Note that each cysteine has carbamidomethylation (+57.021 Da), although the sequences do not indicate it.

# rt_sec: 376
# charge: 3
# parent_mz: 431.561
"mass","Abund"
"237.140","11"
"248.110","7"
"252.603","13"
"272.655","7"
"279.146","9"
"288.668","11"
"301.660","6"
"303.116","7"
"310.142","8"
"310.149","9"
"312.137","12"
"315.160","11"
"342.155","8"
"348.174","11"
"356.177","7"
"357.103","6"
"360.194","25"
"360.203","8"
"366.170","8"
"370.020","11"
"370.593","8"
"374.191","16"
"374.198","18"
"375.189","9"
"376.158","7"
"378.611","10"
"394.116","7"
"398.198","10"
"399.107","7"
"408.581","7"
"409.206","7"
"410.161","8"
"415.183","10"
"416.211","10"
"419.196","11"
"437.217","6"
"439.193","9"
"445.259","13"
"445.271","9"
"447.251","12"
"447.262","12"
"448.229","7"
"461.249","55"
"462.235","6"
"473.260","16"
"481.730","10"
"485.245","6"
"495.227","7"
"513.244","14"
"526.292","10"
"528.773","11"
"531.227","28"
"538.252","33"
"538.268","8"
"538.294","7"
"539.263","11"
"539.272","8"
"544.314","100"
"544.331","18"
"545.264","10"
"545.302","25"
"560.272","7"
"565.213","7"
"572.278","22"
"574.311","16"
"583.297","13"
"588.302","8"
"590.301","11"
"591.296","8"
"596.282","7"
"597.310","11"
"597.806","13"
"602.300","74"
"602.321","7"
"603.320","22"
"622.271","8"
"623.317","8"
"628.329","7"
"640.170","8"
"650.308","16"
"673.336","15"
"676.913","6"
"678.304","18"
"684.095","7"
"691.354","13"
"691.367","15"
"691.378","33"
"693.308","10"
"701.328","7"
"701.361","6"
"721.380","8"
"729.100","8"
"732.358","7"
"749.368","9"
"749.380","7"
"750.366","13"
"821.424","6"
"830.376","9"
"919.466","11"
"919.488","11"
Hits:
- VHHVEFPDGKK - 99%
Mods: none; Formula: C59H89N17O16; Explained intensity: 29%; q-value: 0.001; Source protein: Adenosylhomocysteinase (ahcY, Q9ABH0); Location: 356-366; Species: Caulobacter vibrioides; Specificity: one end was not made by the enzyme; Residues whose order the peaks leave open: D8-K11
Matched peaks:
447.25 y(4)
544.31 y(5) +P
272.66 y(5) 2+
691.38 y(6) +F
919.49 y(8) +VE
528.77 y(9) 2+ +H
597.31 y(10) 2+ +H
374.19 b(3) +VHH
473.26 b(4) +V
602.30 b(5) +E
301.66 b(5) 2+
749.37 b(6) +F
375.19 b(6) 2+
526.29 y(5)-H2O
588.30 y(10)-H2O 2+
356.18 b(3)-H2O
574.31 a(5)
721.38 a(6)
513.24 internal HVEF

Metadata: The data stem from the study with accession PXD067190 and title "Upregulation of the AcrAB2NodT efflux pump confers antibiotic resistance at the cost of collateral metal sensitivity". Sample: Caulobacter vibrioides. Sample conditions: material: whole cells (total protein fraction). The proteins underwent trypsin digestion. The instrument in this experiment was timsTOF Pro.